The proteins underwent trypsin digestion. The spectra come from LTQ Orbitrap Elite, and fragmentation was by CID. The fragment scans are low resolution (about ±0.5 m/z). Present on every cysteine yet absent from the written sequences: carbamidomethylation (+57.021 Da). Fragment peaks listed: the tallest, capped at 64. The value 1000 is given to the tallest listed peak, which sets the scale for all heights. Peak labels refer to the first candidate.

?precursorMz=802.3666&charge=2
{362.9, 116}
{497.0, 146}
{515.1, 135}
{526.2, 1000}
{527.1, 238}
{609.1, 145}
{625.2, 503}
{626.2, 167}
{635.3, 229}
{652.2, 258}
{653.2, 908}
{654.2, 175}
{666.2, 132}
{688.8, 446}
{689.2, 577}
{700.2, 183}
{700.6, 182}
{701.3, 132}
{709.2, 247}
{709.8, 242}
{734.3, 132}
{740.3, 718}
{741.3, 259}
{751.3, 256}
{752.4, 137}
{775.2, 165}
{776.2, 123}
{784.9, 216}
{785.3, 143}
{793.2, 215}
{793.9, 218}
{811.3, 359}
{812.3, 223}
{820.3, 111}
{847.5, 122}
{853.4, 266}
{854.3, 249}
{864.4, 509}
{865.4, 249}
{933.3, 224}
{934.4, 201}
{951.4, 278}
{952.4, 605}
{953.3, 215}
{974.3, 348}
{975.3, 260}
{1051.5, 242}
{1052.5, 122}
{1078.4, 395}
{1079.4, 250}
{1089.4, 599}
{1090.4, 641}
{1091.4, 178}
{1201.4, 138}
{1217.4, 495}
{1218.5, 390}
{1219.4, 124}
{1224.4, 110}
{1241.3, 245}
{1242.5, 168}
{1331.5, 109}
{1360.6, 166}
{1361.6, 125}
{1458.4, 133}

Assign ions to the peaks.
- y3 +TDK, 362.9
- y4 +Y, 526.2
- y5 +V, 625.2
- y6 +W, 811.3
- y7 +Y, 974.3
- y8 +D, 1089.4
- y9 +Q, 1217.4
- y9++, 609.1
- y11++ +SL, 709.2
- b5, 515.1
- b7 +DY, 793.2
- b9 +WV, 1078.4
- b10 +Y, 1241.3
- b7-H2O, 775.2
- b10-NH3, 1224.4
- y4 13C, 527.1
- y5 13C, 626.2
- y6 13C, 812.3
- y7 13C, 975.3
- b9 13C, 1079.4
- y9 13C, 1218.5
- b10 13C, 1242.5

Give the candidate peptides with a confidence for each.
GESLQDYWVYTDK (near certain)

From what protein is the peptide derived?
Adenosylhomocysteinase (ahcY, A0A7Y2W4I7, Rhizobium laguerreae), residues 104 to 116.

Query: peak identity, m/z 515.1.
m/z 515.1 is due to b5, that is, the first 5 residues (GESLQ), charge 1+.